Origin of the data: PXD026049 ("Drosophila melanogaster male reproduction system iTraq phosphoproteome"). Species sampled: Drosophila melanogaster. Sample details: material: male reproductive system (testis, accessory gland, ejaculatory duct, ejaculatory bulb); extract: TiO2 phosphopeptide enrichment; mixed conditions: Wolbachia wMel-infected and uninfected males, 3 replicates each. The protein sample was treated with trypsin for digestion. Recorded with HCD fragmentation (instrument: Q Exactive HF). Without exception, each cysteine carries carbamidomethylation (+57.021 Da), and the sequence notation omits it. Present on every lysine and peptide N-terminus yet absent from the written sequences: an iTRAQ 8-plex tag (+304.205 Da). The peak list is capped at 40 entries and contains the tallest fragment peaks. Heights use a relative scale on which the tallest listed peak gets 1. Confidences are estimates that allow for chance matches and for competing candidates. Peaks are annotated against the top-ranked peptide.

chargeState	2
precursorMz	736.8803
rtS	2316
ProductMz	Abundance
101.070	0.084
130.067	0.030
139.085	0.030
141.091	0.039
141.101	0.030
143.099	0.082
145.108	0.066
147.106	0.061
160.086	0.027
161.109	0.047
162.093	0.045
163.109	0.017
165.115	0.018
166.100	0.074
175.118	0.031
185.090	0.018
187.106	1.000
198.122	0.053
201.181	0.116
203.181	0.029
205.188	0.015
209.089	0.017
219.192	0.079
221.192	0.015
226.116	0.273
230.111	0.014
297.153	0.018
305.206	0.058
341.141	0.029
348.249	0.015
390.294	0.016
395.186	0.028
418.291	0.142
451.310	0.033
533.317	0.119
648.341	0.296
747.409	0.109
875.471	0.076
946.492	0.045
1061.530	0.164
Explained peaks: 187.106 -> y2 | 648.341 -> b3 | 226.116 -> PQ internal | 1061.530 -> b7 | 418.291 -> b1 | 533.317 -> b2 | 747.409 -> b4 | 101.070 -> Q immonium | 875.471 -> b5 | 305.206 -> whole tag | 198.122 -> PQ-28 internal | 946.492 -> b6 | 341.141 -> DPQ internal | 395.186 -> y4-17 | 297.153 -> y3-18 | 390.294 -> a1
Rank 1: LDDVQADPQPA (confident, 99%)
Mods: only the fixed ones
Chemical formula: C56[13C]7H101N16[15N]O23
Monoisotopic mass: 1471.7461 Da
Mass error: -0.1 ppm
Share of listed intensity explained: 73%
Cleavages seen: 8 of 10
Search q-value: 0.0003
Observed mass: 1471.746 Da
Stretches of unproven order: P8-Q9, P10-A11